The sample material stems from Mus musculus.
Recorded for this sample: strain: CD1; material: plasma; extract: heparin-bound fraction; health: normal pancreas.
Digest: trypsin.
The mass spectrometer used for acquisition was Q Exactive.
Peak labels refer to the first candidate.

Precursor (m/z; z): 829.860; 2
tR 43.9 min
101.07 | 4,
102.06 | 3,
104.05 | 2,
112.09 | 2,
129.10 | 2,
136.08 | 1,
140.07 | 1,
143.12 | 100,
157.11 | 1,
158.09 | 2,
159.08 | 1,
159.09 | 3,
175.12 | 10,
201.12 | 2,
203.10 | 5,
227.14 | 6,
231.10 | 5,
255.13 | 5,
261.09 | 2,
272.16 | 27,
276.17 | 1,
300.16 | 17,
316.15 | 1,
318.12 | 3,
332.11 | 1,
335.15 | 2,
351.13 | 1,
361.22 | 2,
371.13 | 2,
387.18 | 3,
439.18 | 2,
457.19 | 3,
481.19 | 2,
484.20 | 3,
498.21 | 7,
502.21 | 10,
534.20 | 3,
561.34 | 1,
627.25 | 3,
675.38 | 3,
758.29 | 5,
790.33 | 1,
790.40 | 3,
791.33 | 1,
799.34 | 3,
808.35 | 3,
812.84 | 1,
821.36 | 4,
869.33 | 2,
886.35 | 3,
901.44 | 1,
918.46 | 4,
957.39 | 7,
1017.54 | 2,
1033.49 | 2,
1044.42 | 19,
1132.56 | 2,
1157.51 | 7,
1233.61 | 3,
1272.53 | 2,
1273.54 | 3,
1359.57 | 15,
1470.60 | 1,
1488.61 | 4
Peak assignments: 175.12 (y1 +R); 335.15 (y2 +C(cam)); 498.21 (y3 +Y); 627.25 (y4 +E); 758.29 (y5 +M); 886.35 (y6 +Q); 957.39 (y7 +A); 1044.42 (y8 +S); 1157.51 (y9 +I); 1272.53 (y10 +D); 1359.57 (y11 +S); 1488.61 (y12 +E); 300.16 (b2 +(cam)-LE); 387.18 (b3 +S); 502.21 (b4 +D); 157.11 (y1-H2O); 158.09 (y1-NH3); 318.12 (y2-NH3); 481.19 (y3-NH3); 869.33 (y6-NH3); 1470.60 (y12-H2O); 484.20 (b4-H2O); 143.12 (a1); 272.16 (a2); 159.08 (int SA); 201.12 (int IS); 261.09 (int ME); 316.15 (int SDI); 332.11 (int ESD); 101.07 (imm. Q); 102.06 (imm. E); 104.05 (imm. M); 112.09 (imm. R-NH3); 136.08 (imm. Y); 1273.54 (y10 iso1)
Best hit: (cam)-LESDISAQMEYC(cam)R
Confidence: fairly confident
Other contenders: none
Mods: carbamidomethylation on the N-terminus and carbamidomethylation on C12 | Elemental formula: C67H107N19O26S2 | Intensity explained: 78% | Bonds covered: 12 of 12 | Protein's organism: Mus musculus | Observed mass: 1657.705 Da | Order not fixed by the main ion series: none